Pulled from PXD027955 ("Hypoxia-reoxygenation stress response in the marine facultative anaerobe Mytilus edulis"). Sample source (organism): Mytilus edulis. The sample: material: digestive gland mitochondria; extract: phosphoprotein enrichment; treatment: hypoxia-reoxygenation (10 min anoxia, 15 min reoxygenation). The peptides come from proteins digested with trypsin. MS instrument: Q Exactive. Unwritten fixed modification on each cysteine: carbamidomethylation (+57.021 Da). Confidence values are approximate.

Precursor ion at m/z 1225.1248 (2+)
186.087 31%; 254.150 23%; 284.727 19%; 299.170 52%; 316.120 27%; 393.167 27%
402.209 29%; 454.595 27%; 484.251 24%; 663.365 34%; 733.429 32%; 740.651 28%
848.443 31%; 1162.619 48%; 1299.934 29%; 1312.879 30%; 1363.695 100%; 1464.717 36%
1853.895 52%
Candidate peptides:
  NAIAGGIFNDLGSGSNIDLCVITK 0.90
PTMs: only the fixed ones
Elemental formula: C105H173N29O36S
Monoisotopic mass: 2448.2319 Da
Matched intensity: 47%
Bond coverage: 7 of 23
Precursor neutral mass: 2448.235 Da
Order not fixed by the main ion series: N1-A2, A4-G6, I7-L11, G12-G14, S15-I17, L19-K24
Annotation: b(2) (186.087), b(3) (299.170), b(6) (484.251), y(6) (733.429), y(7) (848.443), y(10) (1162.619), y(13) (1363.695)